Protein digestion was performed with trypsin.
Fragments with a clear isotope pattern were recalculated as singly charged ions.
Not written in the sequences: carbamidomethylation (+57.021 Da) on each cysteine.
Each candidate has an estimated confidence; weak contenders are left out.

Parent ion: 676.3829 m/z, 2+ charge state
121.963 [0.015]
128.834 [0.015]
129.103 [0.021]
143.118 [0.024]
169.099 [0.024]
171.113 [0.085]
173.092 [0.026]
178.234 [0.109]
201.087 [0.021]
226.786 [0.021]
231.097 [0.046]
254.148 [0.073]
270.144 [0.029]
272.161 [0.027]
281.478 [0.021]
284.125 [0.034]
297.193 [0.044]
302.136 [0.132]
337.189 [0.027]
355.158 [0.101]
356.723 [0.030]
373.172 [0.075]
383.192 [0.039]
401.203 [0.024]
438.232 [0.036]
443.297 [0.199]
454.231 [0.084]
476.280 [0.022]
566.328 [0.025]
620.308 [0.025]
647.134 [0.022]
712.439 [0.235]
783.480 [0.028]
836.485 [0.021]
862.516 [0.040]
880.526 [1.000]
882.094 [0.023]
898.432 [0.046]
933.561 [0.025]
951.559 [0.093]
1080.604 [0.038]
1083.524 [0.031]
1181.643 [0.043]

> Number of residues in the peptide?
Residues: 14.

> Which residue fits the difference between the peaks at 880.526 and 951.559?
gap=71.033; residue=alanine (A); residue mass=71.037

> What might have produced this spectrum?
VATEAPAPATPAKK 99%

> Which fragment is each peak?
129.103,y1-H2O
143.118,a2
171.113,b2
173.092,int. AT
201.087,int. EA
231.097,int. TE
254.148,b3-H2O
270.144,int. PAT
272.161,b3
284.125,int. ATE-H2O
297.193,int. PAK
302.136,int. ATE
337.189,int. APAP
356.723,y7++
373.172,int. ATEA
383.192,b4-H2O
401.203,b4
438.232,int. PAPAT
443.297,y4
454.231,b5-H2O
476.280,y10++
566.328,int. PATPAK
712.439,y7
783.480,y8
862.516,y9-H2O
880.526,y9
933.561,y10-H2O
951.559,y10
1080.604,y11
1181.643,y12

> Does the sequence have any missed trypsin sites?
The sequence shows 1: after K13.

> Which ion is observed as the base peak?
At m/z 880.526: y9, corresponding to the last 9 residues (PAPATPAKK), charge 1+.

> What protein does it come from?
Late histone H1-like (LOC118278895, A0A9R0DHV2, Spodoptera frugiperda), residues 6 to 19; it is shared, with other genes numbering 1.

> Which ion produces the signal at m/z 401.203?
mz=401.203; ion=b4; description=the first 4 residues (VATE), charge 1+